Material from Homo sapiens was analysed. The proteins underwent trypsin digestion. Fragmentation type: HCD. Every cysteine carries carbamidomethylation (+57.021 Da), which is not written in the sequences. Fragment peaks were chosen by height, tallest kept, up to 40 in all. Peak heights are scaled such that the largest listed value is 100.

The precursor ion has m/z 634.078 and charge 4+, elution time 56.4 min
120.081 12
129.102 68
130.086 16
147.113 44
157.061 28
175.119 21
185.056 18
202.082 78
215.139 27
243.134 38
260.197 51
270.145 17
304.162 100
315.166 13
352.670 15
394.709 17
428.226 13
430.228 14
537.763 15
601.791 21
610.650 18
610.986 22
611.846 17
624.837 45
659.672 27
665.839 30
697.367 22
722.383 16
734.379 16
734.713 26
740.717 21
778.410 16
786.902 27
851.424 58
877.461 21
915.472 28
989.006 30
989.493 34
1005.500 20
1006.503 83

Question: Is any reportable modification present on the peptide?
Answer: No, nothing to report.

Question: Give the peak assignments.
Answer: 120.081 F immonium | 175.119 y1 | 185.056 b2-NH3 | 202.082 b2 | 215.139 internal-LE-CO | 243.134 internal-LE | 304.162 y2 | 315.166 b3 | 352.670 y5 2+ | 537.763 y8 2+ | 601.791 y9 2+ | 659.672 y15 3+ | 665.839 y10 2+ | 697.367 y16 3+ | 722.383 y11 2+ | 786.902 y12 2+ | 851.424 y13 2+ | 989.006 y15 2+

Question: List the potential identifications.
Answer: SNLELFKEELKQIQEERDER
Certainty: 99%
Next best: none found